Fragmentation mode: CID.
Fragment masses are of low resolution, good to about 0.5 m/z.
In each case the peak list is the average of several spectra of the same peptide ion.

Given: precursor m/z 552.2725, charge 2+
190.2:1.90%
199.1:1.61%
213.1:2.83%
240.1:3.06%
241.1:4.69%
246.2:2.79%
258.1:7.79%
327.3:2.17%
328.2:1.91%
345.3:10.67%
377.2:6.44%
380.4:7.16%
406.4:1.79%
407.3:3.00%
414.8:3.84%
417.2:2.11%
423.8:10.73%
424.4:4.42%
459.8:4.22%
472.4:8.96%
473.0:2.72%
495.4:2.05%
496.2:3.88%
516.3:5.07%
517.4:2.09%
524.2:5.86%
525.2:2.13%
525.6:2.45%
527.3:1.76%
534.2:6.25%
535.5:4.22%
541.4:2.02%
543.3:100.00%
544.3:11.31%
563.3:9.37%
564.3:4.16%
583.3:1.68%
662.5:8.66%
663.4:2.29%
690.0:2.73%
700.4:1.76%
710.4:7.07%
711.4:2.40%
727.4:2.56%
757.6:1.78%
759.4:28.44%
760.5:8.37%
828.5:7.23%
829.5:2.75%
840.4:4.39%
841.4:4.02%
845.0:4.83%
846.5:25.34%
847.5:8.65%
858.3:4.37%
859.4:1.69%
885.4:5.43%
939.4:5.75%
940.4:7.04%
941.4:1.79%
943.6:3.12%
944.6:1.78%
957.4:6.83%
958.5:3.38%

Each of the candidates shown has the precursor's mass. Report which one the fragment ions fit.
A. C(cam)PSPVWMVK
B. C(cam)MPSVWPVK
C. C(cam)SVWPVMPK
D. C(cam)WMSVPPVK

It's A: C(cam)PSPVWMVK. How many b and y ions does each candidate match? 16 for A, 6 for B, 4 for C and 6 for D.

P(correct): 99%
Peak labels: 246.2: y2+, 377.2: y3+, 563.3: y4+, 662.5: y5+, 759.4: y6+, 846.5: y7+, 423.8: y7++, 943.6: y8+, 472.4: y8++, 258.1: b2+, 345.3: b3+, 727.4: b6+, 858.3: b7+, 957.4: b8+, 828.5: y7-H2O+, 240.1: b2-H2O+, 840.4: b7-H2O+, 939.4: b8-H2O+, 543.3: precursor-H2O++, 564.3: y4+ iso1, 663.4: y5+ iso1, 760.5: y6+ iso1, 847.5: y7+ iso1, 859.4: b7+ iso1, 944.6: y8+ iso1, 958.5: b8+ iso1